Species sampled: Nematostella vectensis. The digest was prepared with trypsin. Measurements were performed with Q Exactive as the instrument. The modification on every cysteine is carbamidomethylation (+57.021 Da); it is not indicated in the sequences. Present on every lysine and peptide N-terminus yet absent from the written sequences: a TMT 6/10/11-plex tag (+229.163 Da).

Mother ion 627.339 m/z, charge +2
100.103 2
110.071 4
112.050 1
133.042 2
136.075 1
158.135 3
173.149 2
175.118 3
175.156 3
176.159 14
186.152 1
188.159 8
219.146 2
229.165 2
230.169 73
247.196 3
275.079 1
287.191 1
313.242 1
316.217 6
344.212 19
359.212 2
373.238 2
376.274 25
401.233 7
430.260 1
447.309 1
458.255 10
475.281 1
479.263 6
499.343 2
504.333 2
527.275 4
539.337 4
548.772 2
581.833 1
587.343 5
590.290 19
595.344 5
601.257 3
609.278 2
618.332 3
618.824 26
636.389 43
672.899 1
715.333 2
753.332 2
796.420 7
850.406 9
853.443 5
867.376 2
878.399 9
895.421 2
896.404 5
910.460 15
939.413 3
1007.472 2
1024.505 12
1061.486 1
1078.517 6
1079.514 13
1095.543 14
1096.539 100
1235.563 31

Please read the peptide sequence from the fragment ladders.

Converting the precursor at m/z 627.339 (2+) to neutral mass gives 1252.663 Da.

Stepping through the y ions from the C-terminus, beginning from water plus a proton (19.018):
y1 376.274: +357.256 = K(+229.16)
y2 539.337: +163.063 = Y
y3 636.389: +97.052 = P
y4 796.420: +160.031 = C(+57.02)
y5 853.443: +57.023 = G
y6 910.460: +57.017 = G
Step from the final y ion to the whole peptide (MH+): 343.21 = N with the terminal +229.16

b series, reading in from the N-terminus, initial value a proton (1.007):
b1 344.212: +343.205 = N with the terminal +229.16
b2 401.233: +57.021 = G
b3 458.255: +57.022 = G
b5 715.333: +257.078 = a gap that may be C(+57.02) + P (this step gives no order)
b6 878.399: +163.066 = Y
Between the last b ion and the whole peptide (MH+ - H2O): 357.26 = K(+229.16)

We match the spectrum to NGGCPYK, calculated mass 1252.664 Da.

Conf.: secure, 99%
Peak annotations:
133.042,Imm-C(cam)
136.075,Imm-Y
230.169,intact tag
275.079,GGC internal
316.217,a1
344.212,b1
373.238,a2
376.274,y1
401.233,b2
430.260,a3
458.255,b3
539.337,y2
601.257,b4-NH3
618.332,precursor-H2O^2+
618.824,precursor-NH3^2+
636.389,y3
715.333,b5
796.420,y4
850.406,a6
853.443,y5
878.399,b6
910.460,y6